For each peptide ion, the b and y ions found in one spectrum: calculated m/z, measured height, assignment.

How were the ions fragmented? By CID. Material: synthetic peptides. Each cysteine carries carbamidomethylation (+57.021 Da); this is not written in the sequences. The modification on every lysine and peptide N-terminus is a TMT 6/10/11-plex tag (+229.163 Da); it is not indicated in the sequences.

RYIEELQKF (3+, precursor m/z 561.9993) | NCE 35
764.4868 <100> [y4]
460.7556 <96> [b5^2+]
523.3442 <53> [y2]
396.2343 <43> [b4^2+]
517.2976 <38> [b6^2+]
651.4027 <37> [y3]
581.3269 <31> [b7^2+]
447.2683 <30> [y5^2+]
382.7470 <22> [y4^2+]
893.5294 <12> [y5]
920.5039 <11> [b5]
791.4613 <6> [b4]
1033.5880 <6> [b6]
275.1710 <5> [b2^2+]
331.7130 <5> [b3^2+]
386.2713 <5> [b1]
759.9559 <5> [b8^2+]
193.6393 <3> [b1^2+]
662.4187 <3> [b3]
1161.6465 <3> [b7]
549.3347 <2> [b2]
1022.5720 <2> [y6]
326.2050 <1> [y3^2+]
1135.6560 <1> [y7]

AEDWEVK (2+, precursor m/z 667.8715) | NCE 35
545.2769 <100> [b3]
790.4661 <84> [y4]
860.3987 <28> [b5]
475.3441 <26> [y2]
376.2757 <20> [y1]
905.4930 <14> [y5]
959.4672 <14> [b6]
430.2499 <13> [b2]
604.3867 <10> [y3]
1034.5356 <8> [y6]
301.2073 <7> [b1]
731.3562 <7> [b4]

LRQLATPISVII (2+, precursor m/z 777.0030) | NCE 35
654.9137 <100> [b10^2+]
711.4557 <98> [b11^2+]
605.3795 <34> [b9^2+]
605.8795 <17> [y11^2+]
641.4232 <15> [y6]
912.5828 <14> [b6]
561.8635 <12> [b8^2+]
1308.8201 <8> [b10]
1122.7196 <7> [b8]
811.5352 <6> [b5]
1209.7517 <3> [b9]
456.7950 <2> [b6^2+]
505.3214 <2> [b7^2+]
740.4980 <2> [b4]
742.4709 <2> [y7]
1210.7518 <2> [y11]
245.1860 <1> [y2]

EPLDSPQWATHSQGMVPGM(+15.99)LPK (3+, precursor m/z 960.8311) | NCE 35
887.5222 <100> [y6]
997.4856 <83> [b16^2+]
684.3766 <41> [b4]
882.4312 <28> [b14^2+]
942.9868 <25> [y15^2+]
473.3285 <22> [y2]
947.9514 <18> [b15^2+]
1099.0585 <18> [y18^2+]
853.9204 <17> [b13^2+]
1261.6403 <17> [y21^2+]
789.8911 <16> [b12^2+]
1204.5824 <16> [b20^2+]
376.2757 <13> [y1]
1174.6526 <12> [y9]
1253.6364 <12> [b9]
771.4086 <11> [b5]
790.4694 <11> [y5]
1354.6841 <11> [b10]
359.2128 <10> [b1]
746.3751 <9> [b11^2+]
986.5906 <9> [y7]
996.5200 <9> [b7]
1389.7432 <9> [y11]
814.4285 <8> [y13^2+]
1182.5992 <7> [b8]
1253.1089 <7> [b21^2+]
1302.7112 <7> [y10]
586.4125 <6> [y3]
849.9471 <6> [y14^2+]
1117.6311 <6> [y8]
1148.0404 <6> [b19^2+]
733.4479 <5> [y4]
763.9047 <5> [y12^2+]
1055.5424 <5> [y17^2+]
1763.8550 <5> [b14]
868.4614 <4> [b6]
1074.5227 <4> [b18^2+]
569.3496 <3> [b3]
1007.0160 <3> [y16^2+]
1046.0120 <3> [b17^2+]
1156.5719 <3> [y19^2+]
1491.7429 <3> [b11]
444.2647 <2> [y6^2+]
559.3192 <2> [y8^2+]
587.8299 <2> [y9^2+]
651.8592 <2> [y10^2+]
695.3752 <2> [y11^2+]
1213.1139 <2> [y20^2+]
1526.8021 <2> [y12]
456.2656 <1> [b2]
493.7990 <1> [y7^2+]
1627.8497 <1> [y13]

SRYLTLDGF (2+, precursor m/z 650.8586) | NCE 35
539.8083 <100> [b7^2+]
568.3191 <7> [b8^2+]
482.2949 <3> [b6^2+]
425.7528 <2> [b5^2+]
473.3033 <1> [b2]
963.5825 <1> [b6]

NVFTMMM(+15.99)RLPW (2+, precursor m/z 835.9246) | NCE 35
628.8112 <100> [b8^2+]
685.3532 <100> [b9^2+]
443.2816 <50> [b2]
733.8796 <50> [b10^2+]
1228.5675 <50> [y9]

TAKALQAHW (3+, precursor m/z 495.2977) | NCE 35
571.8685 <100> [b7^2+]
536.3500 <43> [b6^2+]
640.3979 <19> [b8^2+]
472.3207 <14> [b5^2+]
342.1561 <13> [y2]
413.1932 <10> [y3]
415.7787 <8> [b4^2+]
205.0972 <6> [y1]
380.2601 <5> [b3^2+]
402.2550 <2> [b2]

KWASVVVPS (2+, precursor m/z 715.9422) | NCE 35
614.8945 <100> [b7^2+]
565.3604 <41> [b6^2+]
515.8261 <9> [b5^2+]
1228.7819 <7> [b7]
466.2919 <2> [b4^2+]
1129.7134 <2> [b6]
663.4209 <1> [b8^2+]